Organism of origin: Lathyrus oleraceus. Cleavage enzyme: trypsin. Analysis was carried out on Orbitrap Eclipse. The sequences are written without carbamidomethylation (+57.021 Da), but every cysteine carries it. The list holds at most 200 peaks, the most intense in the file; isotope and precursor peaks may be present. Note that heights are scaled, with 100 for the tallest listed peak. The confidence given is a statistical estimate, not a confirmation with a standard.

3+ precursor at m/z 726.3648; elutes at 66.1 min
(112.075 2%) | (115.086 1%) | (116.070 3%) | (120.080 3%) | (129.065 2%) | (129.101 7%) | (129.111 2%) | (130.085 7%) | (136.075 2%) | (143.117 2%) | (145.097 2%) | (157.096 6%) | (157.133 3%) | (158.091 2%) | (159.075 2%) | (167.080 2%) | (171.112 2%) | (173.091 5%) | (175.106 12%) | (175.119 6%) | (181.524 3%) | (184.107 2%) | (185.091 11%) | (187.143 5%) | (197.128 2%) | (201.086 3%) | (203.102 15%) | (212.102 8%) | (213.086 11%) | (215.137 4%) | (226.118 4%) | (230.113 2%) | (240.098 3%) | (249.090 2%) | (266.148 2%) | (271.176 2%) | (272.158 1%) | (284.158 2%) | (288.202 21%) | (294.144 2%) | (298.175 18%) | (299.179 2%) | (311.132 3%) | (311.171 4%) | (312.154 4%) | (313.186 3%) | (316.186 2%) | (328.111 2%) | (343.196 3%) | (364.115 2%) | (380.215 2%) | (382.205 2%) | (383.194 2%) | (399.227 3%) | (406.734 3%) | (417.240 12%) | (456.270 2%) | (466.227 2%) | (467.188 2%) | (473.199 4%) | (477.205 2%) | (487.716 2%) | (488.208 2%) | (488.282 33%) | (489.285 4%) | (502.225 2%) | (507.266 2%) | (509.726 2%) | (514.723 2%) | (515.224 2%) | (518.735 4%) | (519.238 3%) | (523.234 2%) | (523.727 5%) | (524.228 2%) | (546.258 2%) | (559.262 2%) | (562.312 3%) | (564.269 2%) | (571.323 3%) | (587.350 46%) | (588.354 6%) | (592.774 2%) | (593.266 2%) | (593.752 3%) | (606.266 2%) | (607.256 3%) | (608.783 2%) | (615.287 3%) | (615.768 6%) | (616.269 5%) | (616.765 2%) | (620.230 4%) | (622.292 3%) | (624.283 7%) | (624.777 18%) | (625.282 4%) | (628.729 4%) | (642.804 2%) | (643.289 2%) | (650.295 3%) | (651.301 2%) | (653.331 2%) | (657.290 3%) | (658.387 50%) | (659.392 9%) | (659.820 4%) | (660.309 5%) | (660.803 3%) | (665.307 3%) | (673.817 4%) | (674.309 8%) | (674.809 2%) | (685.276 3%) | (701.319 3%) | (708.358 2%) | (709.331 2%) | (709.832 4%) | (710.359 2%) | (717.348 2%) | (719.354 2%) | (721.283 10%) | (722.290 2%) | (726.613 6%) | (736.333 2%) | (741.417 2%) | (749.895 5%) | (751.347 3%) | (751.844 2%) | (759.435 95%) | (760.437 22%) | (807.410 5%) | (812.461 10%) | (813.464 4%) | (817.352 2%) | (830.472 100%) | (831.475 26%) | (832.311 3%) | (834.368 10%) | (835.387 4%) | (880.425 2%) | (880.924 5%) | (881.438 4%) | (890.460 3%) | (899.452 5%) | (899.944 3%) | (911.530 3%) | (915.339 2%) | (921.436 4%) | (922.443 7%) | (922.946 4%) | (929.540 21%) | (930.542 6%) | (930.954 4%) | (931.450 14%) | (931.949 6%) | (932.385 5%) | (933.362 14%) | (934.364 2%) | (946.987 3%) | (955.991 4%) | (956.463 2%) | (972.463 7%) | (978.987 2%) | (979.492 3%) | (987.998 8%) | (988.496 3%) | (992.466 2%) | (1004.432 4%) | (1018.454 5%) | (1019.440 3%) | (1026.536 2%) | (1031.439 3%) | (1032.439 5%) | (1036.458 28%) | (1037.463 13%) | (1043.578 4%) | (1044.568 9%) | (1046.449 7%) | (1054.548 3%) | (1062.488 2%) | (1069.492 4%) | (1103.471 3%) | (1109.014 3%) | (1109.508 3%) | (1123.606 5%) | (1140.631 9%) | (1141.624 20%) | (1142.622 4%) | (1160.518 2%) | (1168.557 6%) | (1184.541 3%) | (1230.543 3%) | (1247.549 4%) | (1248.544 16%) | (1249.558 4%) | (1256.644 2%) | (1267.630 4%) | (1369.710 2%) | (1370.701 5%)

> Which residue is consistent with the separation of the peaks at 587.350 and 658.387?
The gap comes to 71.037. The residue that fits is alanine (A), residue mass 71.037.

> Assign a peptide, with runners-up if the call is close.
{"TTITM(ox)DKNDPN(deam)VATAVAELR": "99%"}

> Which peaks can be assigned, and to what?
int. VA-CO = 143.117, int. AT-CO = 145.097, y1-NH3 = 158.091, int. VA = 171.112, int. AT = 173.091, a2 = 175.106, y1 = 175.119, b2-H2O = 185.091, int. TI-CO = 187.143, int. TI-H2O = 197.128, int. AE = 201.086, b2 = 203.102, int. DP = 213.086, int. TI = 215.137, int. TM(ox) = 249.090, y2-NH3 = 271.176, int. VAT = 272.158, y2 = 288.202, b3-H2O = 298.175, b3-H2O isotope = 299.179, int. PN(deam)V = 312.154, b3 = 316.186, int. VATA = 343.196, int. TM(ox)D = 364.115, int. PN(deam)VA = 383.194, b4-H2O = 399.227, y8-H2O++ = 406.734, b4 = 417.240, y9-H2O++ = 456.270, int. DKND = 473.199, y4 = 488.282, y4 isotope = 489.285, b9-H2O++ = 509.726, b9++ = 518.735, b9++ isotope = 519.238, b5-H2O = 546.258, y11-H2O++ = 562.312, b5 = 564.269, y11++ = 571.323, y5 = 587.350, y5 isotope = 588.354, b11-H2O++ = 615.768, b11-H2O++ isotope = 616.269, b11-H2O++ 2nd isotope = 616.765, b11++ = 624.777, b11++ isotope = 625.282, y6 = 658.387, y6 isotope = 659.392, b12-H2O++ = 665.307, b12++ = 674.309, b12++ isotope = 674.809, b13-NH3++ = 701.319, b13++ = 709.832, y7-H2O = 741.417, y14++ = 749.895, b14-H2O++ = 751.347, b14-H2O++ isotope = 751.844, y7 = 759.435, y7 isotope = 760.437, y15++ = 807.410, y8-H2O = 812.461, y8-H2O isotope = 813.464, y8 = 830.472, y8 isotope = 831.475, b17++ = 880.924, y17-CH4SO++ = 899.452, y9-H2O = 911.530, b8 = 921.436, y17-H2O++ = 922.443, y17-H2O++ isotope = 922.946, y9 = 929.540, y9 isotope = 930.542, y17++ = 931.450, y17++ isotope = 931.949, y18-CH4SO++ = 955.991, b9-CH4SO = 972.463, y18-H2O++ = 978.987, y18-H2O++ isotope = 979.492, y18++ = 987.998, y18++ isotope = 988.496, b9-H2O = 1018.454, b9-NH3 = 1019.440, b9 = 1036.458, b9 isotope = 1037.463, y10 = 1044.568, y11-H2O = 1123.606, y11 = 1141.624, y11 isotope = 1142.622, b11-CH4SO = 1184.541, b11-H2O = 1230.543, b11 = 1248.544, b11 isotope = 1249.558, y12 = 1256.644, y13 = 1370.701

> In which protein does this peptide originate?
Photosystem II repair protein PSB27-H1, chloroplastic (KIW84_070972, A0A9D4VHL1, Pisum sativum), residues 83 to 102.

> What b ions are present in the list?
b2, b3, b4, b5, b8, b9, b11, b12, b13 and b17.